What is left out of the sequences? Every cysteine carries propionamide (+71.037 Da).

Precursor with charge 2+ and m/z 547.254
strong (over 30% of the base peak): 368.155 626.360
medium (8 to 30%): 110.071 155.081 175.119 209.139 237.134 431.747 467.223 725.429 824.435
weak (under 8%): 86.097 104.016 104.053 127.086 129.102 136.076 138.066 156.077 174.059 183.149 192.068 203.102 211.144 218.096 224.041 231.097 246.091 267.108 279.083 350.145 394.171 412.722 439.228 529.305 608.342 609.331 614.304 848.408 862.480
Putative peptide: ACMAVEEAAK (about even, 60%)
Measured neutral mass: 1092.493 Da
What each peak is: M immonium at 104.053, y1-H2O at 129.102, a2 at 218.096, b2 at 246.091, y8 at 848.408
Likely interfering peptide: TEHVPSGPLR (2+, m/z 546.79): y1 at 175.119, b2 at 231.097, b3 at 368.155, b4 at 467.223, y6 at 626.360, y7 at 725.429

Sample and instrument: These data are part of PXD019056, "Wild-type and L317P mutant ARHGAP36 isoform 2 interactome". Sample species: Mus musculus. Conditions of this sample: strain: NIH-3T3; material: fibroblast cells; treatment: retroviral transduction of ARHGAP36-LAP; time: 24 hours after transduction; medium: DMEM with 10% calf serum; extract: LAP tandem affinity purification (anti-GFP and S-protein beads), on-bead digest. Protease used: trypsin.